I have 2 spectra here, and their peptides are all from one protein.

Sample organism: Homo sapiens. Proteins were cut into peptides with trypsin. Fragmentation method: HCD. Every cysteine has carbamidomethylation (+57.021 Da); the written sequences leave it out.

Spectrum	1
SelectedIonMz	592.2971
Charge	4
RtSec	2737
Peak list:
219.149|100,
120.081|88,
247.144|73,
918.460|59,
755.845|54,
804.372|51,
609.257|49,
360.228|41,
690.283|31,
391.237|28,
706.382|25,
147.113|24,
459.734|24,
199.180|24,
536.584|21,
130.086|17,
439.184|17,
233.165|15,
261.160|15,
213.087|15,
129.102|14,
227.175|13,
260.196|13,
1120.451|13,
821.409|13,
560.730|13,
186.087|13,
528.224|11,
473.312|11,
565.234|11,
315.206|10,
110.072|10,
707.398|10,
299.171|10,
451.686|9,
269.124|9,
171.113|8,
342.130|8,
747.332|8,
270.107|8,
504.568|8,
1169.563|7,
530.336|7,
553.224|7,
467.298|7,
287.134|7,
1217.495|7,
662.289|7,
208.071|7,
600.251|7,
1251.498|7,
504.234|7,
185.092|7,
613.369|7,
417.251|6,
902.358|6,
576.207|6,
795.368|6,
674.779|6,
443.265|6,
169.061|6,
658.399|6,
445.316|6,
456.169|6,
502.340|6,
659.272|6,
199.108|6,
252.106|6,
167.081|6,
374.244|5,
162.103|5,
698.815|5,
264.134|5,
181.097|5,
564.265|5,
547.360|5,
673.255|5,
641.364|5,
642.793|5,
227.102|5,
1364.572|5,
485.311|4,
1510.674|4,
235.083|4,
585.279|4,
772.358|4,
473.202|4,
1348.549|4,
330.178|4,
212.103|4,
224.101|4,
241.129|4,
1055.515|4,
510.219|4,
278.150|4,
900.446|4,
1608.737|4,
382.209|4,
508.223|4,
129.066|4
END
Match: VFLLGQTPPEDNHPDLSDMLK
Chance of being right: 99%
Close rivals: n/a
Peak annotations: y1 +K (147.113) | y2 +L (260.196) | y3 +M (391.237) | y6 +LSD (706.382) | y7 +D (821.409) | y8 +P (918.460) | y8^2+ (459.734) | y9 +H (1055.515) | y10 +N (1169.563) | y10^2+ (585.279) | y11^2+ +D (642.793) | y13 +PE (1510.674) | y13^2+ (755.845) | y13^3+ (504.234) | y14^2+ +P (804.372) | y14^3+ (536.584) | b2 +VF (247.144) | b3 +L (360.228) | b4 +L (473.312) | b5 +G (530.336) | y1-H2O (129.102) | y1-NH3 (130.086) | y8-H2O (900.446) | y13-NH3^2+ (747.332) | y14-H2O^2+ (795.368) | b6-NH3 (641.364) | a2 (219.149) | a4 (445.316) | a5 (502.340) | internal-LG (171.113) | internal-TP-H2O (181.097) | internal-PD-CO (185.092) | internal-GQ (186.087) | internal-TP (199.108) | internal-LL-CO (199.180) | internal-PD (213.087) | internal-PE (227.102) | internal-LL (227.175) | internal-FL-CO (233.165) | internal-FL (261.160) | internal-GQT-H2O (269.124) | internal-GQT (287.134) | internal-LGQ (299.171) | internal-PED (342.130) | internal-FLL (374.244) | internal-PPED (439.184) | internal-PEDN (456.169) | internal-PPEDN (553.224) | internal-PDLSDM (659.272) | internal-PPEDNH (690.283) | immonium H (110.072) | immonium F (120.081) | y13^3+ isotope (504.568)

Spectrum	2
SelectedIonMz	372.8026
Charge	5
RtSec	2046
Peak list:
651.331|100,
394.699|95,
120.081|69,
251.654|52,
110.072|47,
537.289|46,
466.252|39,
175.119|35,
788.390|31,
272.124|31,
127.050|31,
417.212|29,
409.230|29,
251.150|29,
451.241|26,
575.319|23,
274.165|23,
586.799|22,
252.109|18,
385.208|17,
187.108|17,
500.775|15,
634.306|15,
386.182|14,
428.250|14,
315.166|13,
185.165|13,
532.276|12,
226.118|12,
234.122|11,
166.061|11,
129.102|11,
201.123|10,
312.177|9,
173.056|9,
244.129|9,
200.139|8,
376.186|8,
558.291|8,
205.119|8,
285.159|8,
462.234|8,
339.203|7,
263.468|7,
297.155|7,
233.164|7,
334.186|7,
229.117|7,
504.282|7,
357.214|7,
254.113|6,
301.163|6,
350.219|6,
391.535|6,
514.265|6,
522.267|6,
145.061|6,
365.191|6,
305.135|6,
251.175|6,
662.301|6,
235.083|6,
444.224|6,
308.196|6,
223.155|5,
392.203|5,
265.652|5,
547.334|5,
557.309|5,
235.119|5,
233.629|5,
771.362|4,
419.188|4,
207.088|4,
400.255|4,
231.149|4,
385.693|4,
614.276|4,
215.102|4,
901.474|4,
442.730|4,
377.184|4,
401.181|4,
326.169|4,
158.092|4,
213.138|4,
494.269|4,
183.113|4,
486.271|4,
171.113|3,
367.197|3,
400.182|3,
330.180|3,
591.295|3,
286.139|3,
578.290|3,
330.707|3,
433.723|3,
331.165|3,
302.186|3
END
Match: AKDLFIGDVIHNAGPHR
Chance of being right: 99%
Close rivals: n/a
Peak annotations: y1 +R (175.119) | y2 +H (312.177) | y3 +P (409.230) | y3^2+ (205.119) | y4 +G (466.252) | y4^2+ (233.629) | y5 +A (537.289) | y6 +N (651.331) | y6^2+ (326.169) | y7 +H (788.390) | y7^2+ (394.699) | y7^3+ (263.468) | y8 +I (901.474) | y8^2+ (451.241) | y8^3+ (301.163) | y9^2+ +V (500.775) | y9^3+ (334.186) | y10^2+ +D (558.291) | y11^2+ +G (586.799) | y11^3+ (391.535) | b2 +AK (200.139) | b3 +D (315.166) | b4 +L (428.250) | b5 +F (575.319) | y1-NH3 (158.092) | y3-NH3 (392.203) | y6-NH3 (634.306) | y7-NH3 (771.362) | y7-NH3^2+ (386.182) | y8-NH3^2+ (442.730) | y11-NH3^2+ (578.290) | b2-NH3 (183.113) | b3-H2O (297.155) | b5-H2O (557.309) | a4 (400.255) | internal-GD-CO (145.061) | internal-IG (171.113) | internal-GD (173.056) | internal-DV-CO (187.108) | internal-DL-CO (201.123) | internal-DV (215.102) | internal-IH-CO (223.155) | internal-AGP (226.118) | internal-DL (229.117) | internal-PH (235.119) | internal-KD (244.129) | internal-IH (251.150) | internal-HN (252.109) | internal-GDV (272.124) | internal-IGD (286.139) | internal-VIH (350.219) | internal-KDL (357.214) | internal-IHN (365.191) | internal-DLF (376.186) | internal-IGDV (385.208) | internal-KDLF (504.282) | immonium H (110.072) | immonium F (120.081)

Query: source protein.
N-acetyllactosaminide beta-1,3-N-acetylglucosaminyltransferase 2 (B3GNT2, Q9NY97).

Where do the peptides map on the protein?
VFLLGQTPPEDNHPDLSDMLK (179-199), AKDLFIGDVIHNAGPHR (267-283).

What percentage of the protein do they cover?
38 of 397 residues (10%).